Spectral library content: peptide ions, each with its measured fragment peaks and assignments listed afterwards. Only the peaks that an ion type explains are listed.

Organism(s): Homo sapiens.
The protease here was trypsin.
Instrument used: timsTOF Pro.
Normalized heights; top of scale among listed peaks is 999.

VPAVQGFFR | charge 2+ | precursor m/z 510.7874
268.165   75 <b3+>
368.694   39 <y6-NH3++>
396.223   49 <internal PAVQ>
461.251   192 <y8++>
469.260   36 <y3+>
526.278   406 <y4+>
637.309   120 <y5-NH3+>
654.335   619 <y5+>
736.383   52 <y6-NH3+>
753.404   798 <y6+>
824.442   999 <y7+>
921.491   288 <y8+>
Confidence in the match: secure

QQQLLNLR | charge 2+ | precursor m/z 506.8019
240.101   73 <b2-NH3+>
257.126   57 <b2+>
288.207   50 <y2+>
368.158   216 <b3-NH3+>
385.183   80 <b3+>
385.221   122 <y3-NH3+>
402.247   523 <y3+>
480.252   33 <b4-H2O+>
497.795   378 <parent-H2O++>
498.299   452 <y4-NH3+>
515.331   825 <y4+>
593.344   49 <b5-H2O+>
611.389   70 <y5-NH3+>
628.414   752 <y5+>
707.379   53 <b6-H2O+>
739.447   269 <y6-NH3+>
756.472   999 <y6+>
867.496   136 <y7-NH3+>
884.533   163 <y7+>
Confidence in the match: secure

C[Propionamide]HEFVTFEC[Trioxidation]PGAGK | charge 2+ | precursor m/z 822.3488
204.137   118 <y2+>
312.113   179 <b2+>
332.197   153 <y4+>
429.246   999 <y5+>
441.159   130 <b3+>
580.240   290 <y6+>
588.224   250 <b4+>
687.296   342 <b5+>
788.342   194 <b6+>
856.343   62 <y8+>
957.398   205 <y9+>
1056.464   64 <y10+>
1064.448   277 <b8+>
1215.444   133 <b9+>
Confidence in the match: probable

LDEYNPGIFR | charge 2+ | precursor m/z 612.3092
229.119   61 <b2+>
245.077   31 <internal DE>
305.163   33 <y2-NH3+>
322.187   50 <y2+>
358.164   164 <b3+>
408.142   45 <internal DEY>
492.294   119 <y4+>
493.232   41 <a4+>
521.219   33 <b4+>
572.321   52 <y5-NH3+>
589.345   999 <y5+>
618.239   30 <b5-NH3+>
635.271   73 <b5+>
703.390   491 <y6+>
866.454   302 <y7+>
995.492   294 <y8+>
1092.510   30 <y9-H2O+>
1110.517   263 <y9+>
Confidence in the match: secure